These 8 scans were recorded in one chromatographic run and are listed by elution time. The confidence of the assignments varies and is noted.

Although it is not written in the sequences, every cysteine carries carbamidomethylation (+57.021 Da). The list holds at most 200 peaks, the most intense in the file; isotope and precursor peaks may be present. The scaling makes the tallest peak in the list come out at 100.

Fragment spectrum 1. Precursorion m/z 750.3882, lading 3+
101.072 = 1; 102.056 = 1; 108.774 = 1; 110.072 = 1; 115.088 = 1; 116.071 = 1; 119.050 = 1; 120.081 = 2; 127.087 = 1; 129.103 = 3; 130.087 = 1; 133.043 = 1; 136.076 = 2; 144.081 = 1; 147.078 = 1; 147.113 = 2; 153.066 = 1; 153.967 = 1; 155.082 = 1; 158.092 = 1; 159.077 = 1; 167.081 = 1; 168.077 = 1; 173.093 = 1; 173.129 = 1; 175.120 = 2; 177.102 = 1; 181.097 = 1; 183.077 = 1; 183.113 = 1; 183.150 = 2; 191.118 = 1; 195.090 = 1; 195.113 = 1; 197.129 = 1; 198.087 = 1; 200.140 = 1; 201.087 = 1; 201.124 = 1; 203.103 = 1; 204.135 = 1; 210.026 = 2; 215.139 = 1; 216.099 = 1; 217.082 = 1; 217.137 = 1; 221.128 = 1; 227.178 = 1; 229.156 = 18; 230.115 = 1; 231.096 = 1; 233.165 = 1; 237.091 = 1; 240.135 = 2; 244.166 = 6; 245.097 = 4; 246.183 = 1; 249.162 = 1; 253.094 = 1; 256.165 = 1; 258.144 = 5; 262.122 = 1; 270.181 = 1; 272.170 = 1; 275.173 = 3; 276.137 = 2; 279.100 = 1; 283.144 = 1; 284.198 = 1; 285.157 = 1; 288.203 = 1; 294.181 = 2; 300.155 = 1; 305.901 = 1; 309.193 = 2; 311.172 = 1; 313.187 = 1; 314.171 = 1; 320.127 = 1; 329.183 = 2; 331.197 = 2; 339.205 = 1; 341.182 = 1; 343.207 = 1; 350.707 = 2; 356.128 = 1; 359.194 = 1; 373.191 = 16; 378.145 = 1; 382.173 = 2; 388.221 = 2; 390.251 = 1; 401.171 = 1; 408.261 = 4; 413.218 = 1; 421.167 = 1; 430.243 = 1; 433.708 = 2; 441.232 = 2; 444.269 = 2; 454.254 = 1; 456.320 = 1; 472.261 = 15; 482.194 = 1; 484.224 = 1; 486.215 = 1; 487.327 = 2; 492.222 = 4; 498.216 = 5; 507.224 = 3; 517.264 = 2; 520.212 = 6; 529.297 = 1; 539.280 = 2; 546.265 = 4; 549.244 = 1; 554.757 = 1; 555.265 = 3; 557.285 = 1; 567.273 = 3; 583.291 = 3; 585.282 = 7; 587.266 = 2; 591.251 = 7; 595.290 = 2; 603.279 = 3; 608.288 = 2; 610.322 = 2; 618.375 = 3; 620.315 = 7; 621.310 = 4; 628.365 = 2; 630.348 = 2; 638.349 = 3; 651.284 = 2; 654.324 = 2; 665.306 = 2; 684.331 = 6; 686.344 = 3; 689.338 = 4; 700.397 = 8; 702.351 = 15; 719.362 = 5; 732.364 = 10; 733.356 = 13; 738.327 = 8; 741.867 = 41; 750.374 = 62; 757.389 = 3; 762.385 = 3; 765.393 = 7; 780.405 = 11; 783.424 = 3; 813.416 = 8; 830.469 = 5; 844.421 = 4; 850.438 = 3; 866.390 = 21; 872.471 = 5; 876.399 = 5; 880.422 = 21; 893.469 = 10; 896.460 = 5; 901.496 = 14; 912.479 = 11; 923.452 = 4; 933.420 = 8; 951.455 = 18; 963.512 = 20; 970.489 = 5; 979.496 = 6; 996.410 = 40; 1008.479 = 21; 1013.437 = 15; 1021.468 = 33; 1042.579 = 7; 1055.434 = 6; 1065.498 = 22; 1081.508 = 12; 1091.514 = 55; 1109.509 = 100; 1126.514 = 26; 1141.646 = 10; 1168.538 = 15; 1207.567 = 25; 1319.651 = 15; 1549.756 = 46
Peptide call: VGIEQTHDAGTPITEPM(ox)KVPL
Confidence in the match: likely
Measured neutral mass: 2248.143 Da
Fragment annotation: 101.072 [Q immonium], 102.056 [E immonium], 110.072 [H immonium], 129.103 [a2], 229.156 [y2], 230.115 [int(AGT)], 270.181 [b3], 300.155 [int(GIE)], 350.707 [y6^2+], 373.191 [int(PM(ox)K)], 441.232 [int(PITE)], 456.320 [y4], 472.261 [int(PM(ox)KV)], 546.265 [b11-18^2+], 555.265 [b11^2+], 595.290 [b12-17^2+], 610.322 [b6-18], 700.397 [y6], 702.351 [b14-17^2+], 765.393 [b7], 880.422 [b8], 912.479 [y8-18], 951.455 [b9], 1008.479 [b10], 1091.514 [b11-18], 1109.509 [b11], 1319.651 [b13], 1549.756 [b15]

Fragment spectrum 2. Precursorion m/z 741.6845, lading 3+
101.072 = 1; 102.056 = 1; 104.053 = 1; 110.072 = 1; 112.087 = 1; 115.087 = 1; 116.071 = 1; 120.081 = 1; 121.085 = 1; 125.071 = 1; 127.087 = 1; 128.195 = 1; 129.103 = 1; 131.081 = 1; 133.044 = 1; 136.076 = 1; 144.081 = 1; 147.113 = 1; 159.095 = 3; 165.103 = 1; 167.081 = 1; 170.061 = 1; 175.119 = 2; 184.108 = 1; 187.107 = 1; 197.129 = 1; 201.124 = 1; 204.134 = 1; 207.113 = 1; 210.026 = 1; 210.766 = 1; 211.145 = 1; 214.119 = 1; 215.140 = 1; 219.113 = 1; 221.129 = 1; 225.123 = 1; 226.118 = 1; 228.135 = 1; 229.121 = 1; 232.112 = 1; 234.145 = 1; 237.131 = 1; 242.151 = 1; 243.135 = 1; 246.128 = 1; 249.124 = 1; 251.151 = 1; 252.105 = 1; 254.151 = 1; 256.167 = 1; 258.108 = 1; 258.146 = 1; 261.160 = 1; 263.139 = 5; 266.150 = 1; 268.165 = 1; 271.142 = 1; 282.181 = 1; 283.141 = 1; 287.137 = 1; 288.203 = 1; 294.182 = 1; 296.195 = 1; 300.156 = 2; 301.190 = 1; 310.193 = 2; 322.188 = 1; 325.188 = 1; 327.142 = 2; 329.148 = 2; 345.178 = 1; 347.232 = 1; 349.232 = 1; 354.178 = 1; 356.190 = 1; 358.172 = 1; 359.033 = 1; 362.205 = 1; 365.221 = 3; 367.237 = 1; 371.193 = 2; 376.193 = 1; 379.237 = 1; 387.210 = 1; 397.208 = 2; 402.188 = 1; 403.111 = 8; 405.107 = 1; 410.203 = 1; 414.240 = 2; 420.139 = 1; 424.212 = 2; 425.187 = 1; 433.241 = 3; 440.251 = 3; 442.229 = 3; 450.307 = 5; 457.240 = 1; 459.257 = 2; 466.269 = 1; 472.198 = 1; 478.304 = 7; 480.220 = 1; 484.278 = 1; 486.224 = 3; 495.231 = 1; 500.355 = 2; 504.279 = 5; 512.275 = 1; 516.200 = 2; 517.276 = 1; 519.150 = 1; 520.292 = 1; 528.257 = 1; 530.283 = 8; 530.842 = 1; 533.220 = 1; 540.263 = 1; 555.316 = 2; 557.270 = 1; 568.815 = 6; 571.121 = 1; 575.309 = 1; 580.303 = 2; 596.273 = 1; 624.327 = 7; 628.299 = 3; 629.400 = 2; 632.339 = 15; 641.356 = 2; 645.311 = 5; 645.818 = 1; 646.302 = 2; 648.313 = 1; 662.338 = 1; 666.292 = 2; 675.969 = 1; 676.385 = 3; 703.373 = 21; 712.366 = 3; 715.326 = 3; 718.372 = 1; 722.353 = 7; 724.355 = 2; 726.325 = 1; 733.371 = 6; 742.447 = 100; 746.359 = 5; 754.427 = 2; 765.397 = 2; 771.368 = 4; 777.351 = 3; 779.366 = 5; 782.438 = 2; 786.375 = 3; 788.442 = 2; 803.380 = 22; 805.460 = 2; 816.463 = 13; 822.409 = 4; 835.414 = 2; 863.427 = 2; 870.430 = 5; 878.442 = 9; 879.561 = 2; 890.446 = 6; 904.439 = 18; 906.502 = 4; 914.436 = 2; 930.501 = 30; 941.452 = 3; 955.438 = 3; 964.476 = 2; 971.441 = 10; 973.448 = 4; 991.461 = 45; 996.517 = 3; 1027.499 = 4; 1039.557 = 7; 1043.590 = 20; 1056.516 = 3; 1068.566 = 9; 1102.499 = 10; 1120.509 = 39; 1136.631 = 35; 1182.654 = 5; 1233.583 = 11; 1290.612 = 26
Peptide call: QMCLLSAQGLESTGTDAHFR at M+1
Confidence in the match: confident
Measured neutral mass: 2222.032 Da (M+1 peak)
Fragment annotation: 101.072 [a1], 102.056 [E immonium], 104.053 [M immonium], 110.072 [H immonium], 112.087 [R-17 immonium], 120.081 [F immonium], 121.085 [F immonium isotope], 133.044 [C(cam) immonium], 175.119 [y1], 232.112 [a2], 287.137 [int(SAQ)], 300.156 [int(GLE)], 322.188 [y2], 403.111 [b3-17], 420.139 [b3], 512.275 [y4-18], 516.200 [b4-17], 530.283 [y4], 533.220 [b4], 628.299 [b5-18], 645.311 [y5], 646.302 [b5], 715.326 [b6-18], 746.359 [y6], 803.380 [y7], 971.441 [b9-18], 973.448 [y9-18], 991.461 [y9], 1102.499 [y10-18], 1120.509 [y10], 1233.583 [y11], 1290.612 [y12]

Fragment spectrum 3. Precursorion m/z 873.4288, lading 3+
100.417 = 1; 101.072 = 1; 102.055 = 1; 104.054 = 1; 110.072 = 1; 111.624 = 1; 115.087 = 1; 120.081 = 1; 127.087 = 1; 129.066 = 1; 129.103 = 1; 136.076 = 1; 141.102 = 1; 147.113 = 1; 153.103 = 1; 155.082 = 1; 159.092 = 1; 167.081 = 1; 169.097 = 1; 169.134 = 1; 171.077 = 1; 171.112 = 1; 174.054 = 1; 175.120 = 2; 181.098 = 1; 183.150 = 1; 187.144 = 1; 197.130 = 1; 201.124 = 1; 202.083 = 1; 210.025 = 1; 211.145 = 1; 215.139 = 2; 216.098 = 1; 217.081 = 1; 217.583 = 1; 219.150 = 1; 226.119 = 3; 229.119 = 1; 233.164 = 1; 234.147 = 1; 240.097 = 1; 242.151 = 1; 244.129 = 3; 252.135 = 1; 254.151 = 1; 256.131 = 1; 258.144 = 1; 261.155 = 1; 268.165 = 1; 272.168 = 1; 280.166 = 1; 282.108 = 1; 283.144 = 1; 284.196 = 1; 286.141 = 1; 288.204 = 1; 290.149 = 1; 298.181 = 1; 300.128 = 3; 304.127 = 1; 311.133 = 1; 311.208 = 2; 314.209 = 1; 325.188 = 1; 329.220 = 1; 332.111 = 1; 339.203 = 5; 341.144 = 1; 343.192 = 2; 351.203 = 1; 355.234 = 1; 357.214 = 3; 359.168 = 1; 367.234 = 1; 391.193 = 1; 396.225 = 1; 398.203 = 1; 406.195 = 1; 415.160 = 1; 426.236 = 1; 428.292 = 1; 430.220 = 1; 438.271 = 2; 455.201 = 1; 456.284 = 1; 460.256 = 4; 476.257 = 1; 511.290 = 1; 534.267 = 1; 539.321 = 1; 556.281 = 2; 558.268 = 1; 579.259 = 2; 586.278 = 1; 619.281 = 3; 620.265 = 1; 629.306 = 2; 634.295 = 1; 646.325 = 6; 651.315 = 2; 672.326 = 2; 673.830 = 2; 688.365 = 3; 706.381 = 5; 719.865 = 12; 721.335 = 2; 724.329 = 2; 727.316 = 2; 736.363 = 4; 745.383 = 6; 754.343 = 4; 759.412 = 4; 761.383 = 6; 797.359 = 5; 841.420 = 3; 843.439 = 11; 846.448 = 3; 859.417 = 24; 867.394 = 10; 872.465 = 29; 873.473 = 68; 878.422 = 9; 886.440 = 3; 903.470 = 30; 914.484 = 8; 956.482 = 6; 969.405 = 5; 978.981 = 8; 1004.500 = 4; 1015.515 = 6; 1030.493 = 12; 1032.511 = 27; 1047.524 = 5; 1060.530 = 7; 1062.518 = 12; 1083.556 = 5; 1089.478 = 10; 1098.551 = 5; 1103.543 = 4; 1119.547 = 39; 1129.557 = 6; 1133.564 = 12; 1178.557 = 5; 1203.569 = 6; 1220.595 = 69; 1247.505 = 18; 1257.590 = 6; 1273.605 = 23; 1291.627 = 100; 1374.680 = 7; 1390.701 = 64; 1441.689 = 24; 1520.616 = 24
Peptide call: IPSDPPEMPVLPSPDFHHYSLNK at M+1
Confidence in the match: possible
Measured neutral mass: 2617.265 Da (M+1 peak)
Fragment annotation: 102.055 [E immonium], 104.054 [M immonium], 110.072 [H immonium], 120.081 [F immonium], 129.103 [y1-18], 136.076 [Y immonium], 147.113 [y1], 183.150 [a2], 211.145 [b2], 244.129 [y2-17], 261.155 [y2], 280.166 [b3-18], 298.181 [b3], 357.214 [y3-17], 629.306 [y10^2+], 721.335 [y12^2+], 736.363 [b7], 761.383 [y6], 867.394 [b8], 1257.590 [y10], 1441.689 [y12]

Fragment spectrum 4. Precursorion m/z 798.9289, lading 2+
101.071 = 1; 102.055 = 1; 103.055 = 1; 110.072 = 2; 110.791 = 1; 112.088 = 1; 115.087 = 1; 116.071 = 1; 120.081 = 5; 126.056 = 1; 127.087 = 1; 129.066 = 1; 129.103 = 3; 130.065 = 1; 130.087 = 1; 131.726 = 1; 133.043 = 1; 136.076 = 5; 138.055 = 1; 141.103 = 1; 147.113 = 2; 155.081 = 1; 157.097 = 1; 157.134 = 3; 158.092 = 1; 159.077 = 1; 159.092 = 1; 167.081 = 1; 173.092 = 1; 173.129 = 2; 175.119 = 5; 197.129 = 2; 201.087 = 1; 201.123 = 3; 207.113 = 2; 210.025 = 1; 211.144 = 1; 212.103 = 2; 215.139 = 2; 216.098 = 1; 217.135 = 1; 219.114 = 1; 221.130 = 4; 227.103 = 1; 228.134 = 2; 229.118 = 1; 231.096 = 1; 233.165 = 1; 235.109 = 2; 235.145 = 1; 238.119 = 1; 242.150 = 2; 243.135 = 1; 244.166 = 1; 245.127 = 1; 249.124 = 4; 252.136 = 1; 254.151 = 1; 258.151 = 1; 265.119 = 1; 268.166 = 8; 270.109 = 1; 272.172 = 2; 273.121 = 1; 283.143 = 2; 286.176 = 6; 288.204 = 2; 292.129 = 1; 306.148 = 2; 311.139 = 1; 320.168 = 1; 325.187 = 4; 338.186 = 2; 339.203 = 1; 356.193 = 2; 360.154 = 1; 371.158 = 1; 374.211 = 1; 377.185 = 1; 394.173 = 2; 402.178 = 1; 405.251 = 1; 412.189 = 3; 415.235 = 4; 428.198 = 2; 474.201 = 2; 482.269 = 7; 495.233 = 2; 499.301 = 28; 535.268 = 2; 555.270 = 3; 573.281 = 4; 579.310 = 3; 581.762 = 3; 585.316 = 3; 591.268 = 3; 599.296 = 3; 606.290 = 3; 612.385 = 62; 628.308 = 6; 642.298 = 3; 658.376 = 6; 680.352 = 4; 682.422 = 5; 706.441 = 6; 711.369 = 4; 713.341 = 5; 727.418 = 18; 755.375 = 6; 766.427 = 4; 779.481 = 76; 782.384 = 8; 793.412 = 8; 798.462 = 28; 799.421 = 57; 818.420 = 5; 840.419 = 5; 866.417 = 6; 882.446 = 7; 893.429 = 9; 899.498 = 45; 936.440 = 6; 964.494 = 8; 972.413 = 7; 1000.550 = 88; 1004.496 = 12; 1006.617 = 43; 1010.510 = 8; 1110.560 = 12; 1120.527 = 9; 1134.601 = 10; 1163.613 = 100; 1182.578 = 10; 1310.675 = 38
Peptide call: AITFYTTADIPNLR at M+1
Confidence in the match: confident
Measured neutral mass: 1595.843 Da (M+1 peak)
Fragment annotation: 112.088 [R-17 immonium], 120.081 [F immonium], 136.076 [Y immonium], 155.081 [int(TA-18)], 157.134 [a2], 158.092 [y1-17], 173.092 [int(TA)], 175.119 [y1], 197.129 [int(IT-18)], 201.123 [int(DI-28)], 211.144 [int(IP)], 212.103 [int(PN)], 215.139 [int(IT)], 221.130 [int(TF-28)], 228.134 [int(NL)], 229.118 [int(DI)], 249.124 [int(TF)], 265.119 [int(YT)], 268.166 [b3-18], 283.143 [int(FY-28)], 286.176 [b3], 288.204 [y2], 311.139 [int(FY)], 325.187 [int(IPN)], 412.189 [int(TFY)], 415.235 [b4-18], 482.269 [y4-17], 499.301 [y4], 612.385 [y5], 727.418 [y6], 899.498 [y8], 1000.550 [y9], 1163.613 [y10], 1310.675 [y11]

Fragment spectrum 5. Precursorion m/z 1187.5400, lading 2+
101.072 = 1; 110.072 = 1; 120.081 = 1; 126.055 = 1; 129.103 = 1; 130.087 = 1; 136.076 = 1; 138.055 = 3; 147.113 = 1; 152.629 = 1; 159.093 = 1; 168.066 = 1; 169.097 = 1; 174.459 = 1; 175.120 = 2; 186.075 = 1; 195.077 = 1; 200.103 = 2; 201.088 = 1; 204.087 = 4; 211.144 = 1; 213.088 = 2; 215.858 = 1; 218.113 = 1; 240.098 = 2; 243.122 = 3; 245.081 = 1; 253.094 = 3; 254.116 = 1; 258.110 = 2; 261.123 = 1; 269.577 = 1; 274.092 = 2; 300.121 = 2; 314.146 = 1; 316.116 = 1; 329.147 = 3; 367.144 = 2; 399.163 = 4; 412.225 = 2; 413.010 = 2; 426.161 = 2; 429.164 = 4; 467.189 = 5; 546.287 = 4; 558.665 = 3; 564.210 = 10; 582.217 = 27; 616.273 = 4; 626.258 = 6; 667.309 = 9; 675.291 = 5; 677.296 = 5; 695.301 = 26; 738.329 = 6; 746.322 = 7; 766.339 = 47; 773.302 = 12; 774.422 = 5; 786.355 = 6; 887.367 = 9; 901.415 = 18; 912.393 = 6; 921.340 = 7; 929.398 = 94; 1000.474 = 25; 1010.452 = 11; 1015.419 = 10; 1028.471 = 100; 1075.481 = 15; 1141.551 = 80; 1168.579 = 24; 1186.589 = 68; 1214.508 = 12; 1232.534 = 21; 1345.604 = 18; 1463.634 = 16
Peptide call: HDVDDIAYVLPDWSSAENQQA at M+1
Confidence in the match: probable
From protein: ATP citrate synthase (BN1205_064300, B9Q7D3) | Measured neutral mass: 2373.065 Da (M+1 peak)
Fragment annotation: 101.072 [Q immonium], 110.072 [H immonium], 136.076 [Y immonium], 159.093 [W immonium], 200.103 [y2-18], 201.088 [y2-17], 211.144 [int(LP)], 213.088 [int(PD)], 218.113 [y2], 253.094 [b2], 329.147 [y3-17], 467.189 [b4], 564.210 [b5-18], 582.217 [b5], 667.309 [a6], 677.296 [b6-18], 695.301 [b6], 766.339 [b7], 929.398 [b8], 1000.474 [a9], 1010.452 [b9-18], 1028.471 [b9], 1141.551 [b10], 1214.508 [y11-18], 1345.604 [y12]

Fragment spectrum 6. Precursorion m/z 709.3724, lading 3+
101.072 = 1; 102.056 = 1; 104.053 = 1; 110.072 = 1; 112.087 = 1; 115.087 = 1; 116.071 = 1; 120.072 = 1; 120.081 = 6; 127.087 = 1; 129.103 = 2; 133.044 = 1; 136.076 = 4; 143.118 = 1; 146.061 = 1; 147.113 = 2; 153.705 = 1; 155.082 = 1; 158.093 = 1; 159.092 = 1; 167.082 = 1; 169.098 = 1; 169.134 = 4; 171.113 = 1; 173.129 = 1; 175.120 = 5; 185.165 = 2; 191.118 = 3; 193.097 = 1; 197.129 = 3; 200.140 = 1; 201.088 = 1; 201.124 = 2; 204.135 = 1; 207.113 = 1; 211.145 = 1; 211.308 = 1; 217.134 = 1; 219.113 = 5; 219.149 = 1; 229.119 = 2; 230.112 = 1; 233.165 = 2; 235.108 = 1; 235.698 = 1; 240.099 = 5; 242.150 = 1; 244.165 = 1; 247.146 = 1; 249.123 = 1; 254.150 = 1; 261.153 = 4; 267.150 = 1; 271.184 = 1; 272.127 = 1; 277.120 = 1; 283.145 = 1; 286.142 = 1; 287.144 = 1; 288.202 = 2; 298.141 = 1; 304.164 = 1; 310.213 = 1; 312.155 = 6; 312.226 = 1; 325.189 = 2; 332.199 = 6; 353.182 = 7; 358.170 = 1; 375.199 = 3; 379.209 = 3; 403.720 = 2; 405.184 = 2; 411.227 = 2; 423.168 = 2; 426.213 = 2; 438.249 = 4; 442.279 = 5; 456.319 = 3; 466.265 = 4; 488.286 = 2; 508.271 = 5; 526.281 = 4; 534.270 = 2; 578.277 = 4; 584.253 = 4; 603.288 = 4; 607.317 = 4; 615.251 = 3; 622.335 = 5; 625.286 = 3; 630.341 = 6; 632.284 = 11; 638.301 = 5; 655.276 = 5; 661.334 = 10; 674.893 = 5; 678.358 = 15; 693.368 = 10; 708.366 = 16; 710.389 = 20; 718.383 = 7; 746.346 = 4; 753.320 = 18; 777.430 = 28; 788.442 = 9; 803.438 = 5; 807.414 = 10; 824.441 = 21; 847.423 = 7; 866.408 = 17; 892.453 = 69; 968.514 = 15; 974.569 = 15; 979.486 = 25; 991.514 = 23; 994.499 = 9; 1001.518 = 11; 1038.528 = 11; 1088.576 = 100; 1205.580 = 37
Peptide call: QIHFLANVDPVDVW(kyn)LAER
Confidence in the match: probable
Error: -0.1 ppm | Measured neutral mass: 2125.095 Da
Fragment annotation: 101.072 [a1], 102.056 [E immonium], 110.072 [H immonium], 112.087 [R-17 immonium], 120.081 [F immonium], 158.093 [y1-17], 159.092 [W immonium], 169.134 [int(PV-28)], 175.120 [y1], 197.129 [int(PV)], 201.088 [int(AE)], 242.150 [b2], 304.164 [y2], 312.155 [int(VDP)], 332.199 [int(FLA)], 358.170 [y3-17], 375.199 [y3], 379.209 [b3], 403.720 [b7-18^2+], 411.227 [int(VDPV)], 488.286 [y4], 508.271 [b4-18], 526.281 [b4], 622.335 [b5-17], 661.334 [y5-17], 678.358 [y5], 693.368 [b6-17], 777.430 [y6], 807.414 [b7-17], 824.441 [b7], 892.453 [y7], 991.514 [y8], 1038.528 [b9], 1088.576 [y9]

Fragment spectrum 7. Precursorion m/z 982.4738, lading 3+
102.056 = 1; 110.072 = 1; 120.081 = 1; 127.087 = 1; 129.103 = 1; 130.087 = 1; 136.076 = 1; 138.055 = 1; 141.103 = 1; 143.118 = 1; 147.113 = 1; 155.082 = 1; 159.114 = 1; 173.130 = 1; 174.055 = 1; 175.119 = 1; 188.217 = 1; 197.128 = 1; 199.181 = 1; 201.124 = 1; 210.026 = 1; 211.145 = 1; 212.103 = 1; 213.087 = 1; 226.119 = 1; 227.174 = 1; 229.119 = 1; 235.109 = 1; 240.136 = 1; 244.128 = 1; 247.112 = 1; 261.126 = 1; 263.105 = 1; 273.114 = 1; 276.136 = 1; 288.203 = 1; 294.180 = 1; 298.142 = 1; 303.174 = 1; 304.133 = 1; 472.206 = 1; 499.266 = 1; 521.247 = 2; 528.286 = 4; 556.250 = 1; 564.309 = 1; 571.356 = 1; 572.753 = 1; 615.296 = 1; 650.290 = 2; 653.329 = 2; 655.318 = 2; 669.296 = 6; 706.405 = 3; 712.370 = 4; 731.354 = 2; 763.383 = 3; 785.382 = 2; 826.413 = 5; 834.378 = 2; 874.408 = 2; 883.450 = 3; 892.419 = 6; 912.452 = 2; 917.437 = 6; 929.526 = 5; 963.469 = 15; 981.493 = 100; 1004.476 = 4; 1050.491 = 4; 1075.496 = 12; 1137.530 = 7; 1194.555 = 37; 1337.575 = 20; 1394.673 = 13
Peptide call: DRPSAGFADSAFDVISLGSSAEIESMQR at M+2
Confidence in the match: confident
From protein: Uroporphyrinogen decarboxylase (BN1205_083680, B9QE51) | Measured neutral mass: 2944.400 Da (M+2 peak)
Fragment annotation: 102.056 [E immonium], 120.081 [F immonium], 173.130 [int(IS-28)], 175.119 [y1], 201.124 [int(IS)], 235.109 [int(FD-28)], 261.126 [y4^2+], 263.105 [int(FD)], 276.136 [int(AGF)], 303.174 [y2], 521.247 [y4], 650.290 [y5], 669.296 [b13^2+], 731.354 [b7], 763.383 [y6], 874.408 [y7-18], 892.419 [y7], 963.469 [y8], 1050.491 [y9], 1075.496 [b11], 1137.530 [y10], 1194.555 [y11], 1337.575 [b13], 1394.673 [y13]

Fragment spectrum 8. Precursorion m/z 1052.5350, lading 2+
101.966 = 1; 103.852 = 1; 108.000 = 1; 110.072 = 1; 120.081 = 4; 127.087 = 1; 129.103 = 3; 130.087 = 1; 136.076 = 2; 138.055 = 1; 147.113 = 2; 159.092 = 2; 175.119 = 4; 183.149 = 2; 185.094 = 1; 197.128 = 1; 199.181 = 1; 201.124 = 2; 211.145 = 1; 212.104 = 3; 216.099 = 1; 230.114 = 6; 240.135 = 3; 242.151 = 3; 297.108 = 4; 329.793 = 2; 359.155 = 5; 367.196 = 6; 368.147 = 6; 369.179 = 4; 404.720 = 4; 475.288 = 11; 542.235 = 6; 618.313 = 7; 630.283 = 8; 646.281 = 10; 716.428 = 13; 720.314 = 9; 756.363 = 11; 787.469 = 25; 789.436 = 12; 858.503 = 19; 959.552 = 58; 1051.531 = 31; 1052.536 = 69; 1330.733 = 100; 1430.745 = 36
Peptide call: TQEEWVEELTAALQSGALK at M+1
Confidence in the match: confident
From protein: Uncharacterized protein (BN1205_048040, V4YXR3) | Measured neutral mass: 2103.055 Da (M+1 peak)
Fragment annotation: 129.103 [y1-18], 130.087 [y1-17], 147.113 [y1], 159.092 [W immonium], 212.104 [b2-18], 216.099 [int(QS)], 230.114 [b2], 242.151 [int(LQ)], 359.155 [b3], 475.288 [y5], 716.428 [y7], 787.469 [y8], 858.503 [y9], 959.552 [y10], 1330.733 [y13]

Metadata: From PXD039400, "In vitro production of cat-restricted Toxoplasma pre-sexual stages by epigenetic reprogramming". Species in the dataset: Homo sapiens and Toxoplasma gondii RH. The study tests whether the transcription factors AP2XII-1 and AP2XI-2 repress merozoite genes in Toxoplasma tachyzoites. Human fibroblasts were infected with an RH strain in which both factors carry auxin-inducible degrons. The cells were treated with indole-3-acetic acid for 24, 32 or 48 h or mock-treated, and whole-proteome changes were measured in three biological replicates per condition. Recorded for this sample: strain: RH AP2XII-1 mAID / AP2XI-2 mAID; material: infected human foreskin fibroblast cells; genotype: AP2XII-1 and AP2XI-2 conditional double knockdown (auxin-inducible degron); treatment: indole-3-acetic acid (AP2 depletion); time: 48 h; medium: DMEM with 10% fetal bovine serum. Proteins were digested with trypsin. Instrument | Q Exactive HF.